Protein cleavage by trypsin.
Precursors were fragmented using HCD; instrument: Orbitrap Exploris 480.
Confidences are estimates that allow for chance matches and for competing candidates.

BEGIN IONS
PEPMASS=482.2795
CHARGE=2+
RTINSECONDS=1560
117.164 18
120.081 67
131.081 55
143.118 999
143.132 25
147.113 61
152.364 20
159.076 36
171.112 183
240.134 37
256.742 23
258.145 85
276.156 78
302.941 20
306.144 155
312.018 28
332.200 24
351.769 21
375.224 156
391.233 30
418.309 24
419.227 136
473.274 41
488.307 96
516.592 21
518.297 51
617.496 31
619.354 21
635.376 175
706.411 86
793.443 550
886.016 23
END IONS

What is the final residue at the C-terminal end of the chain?
That is lysine (K).

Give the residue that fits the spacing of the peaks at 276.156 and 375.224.
A difference of 99.068 is observed; it matches valine (V), residue mass 99.068.

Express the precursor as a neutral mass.
It is 962.544 Da, since (m/z − 1.00728) × 2 gives that value.

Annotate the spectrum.
| m/z | ion |
|---|---|
| 147.113 | y1 +K |
| 276.156 | y2 +E |
| 375.224 | y3 +V |
| 488.307 | y4 +I |
| 635.376 | y5 +F |
| 706.411 | y6 +A |
| 793.443 | y7 +S |
| 171.112 | b2 +GI |
| 258.145 | b3 +S |
| 240.134 | b3-18 |
| 143.118 | a2 |
| 473.274 | precursor-18^2 |
| 131.081 | int(SA-28) |
| 159.076 | int(SA) |
| 306.144 | int(SAF) |
| 419.227 | int(ISAF) |
| 120.081 | immonium F |

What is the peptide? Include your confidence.
1. GISAFIVEK, probability 99%

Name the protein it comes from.
Acyl-CoA dehydrogenase (CPZ25_000965, A0A4V1GLI8), residues 180 to 188 (not unique: other genes encoding it, 1).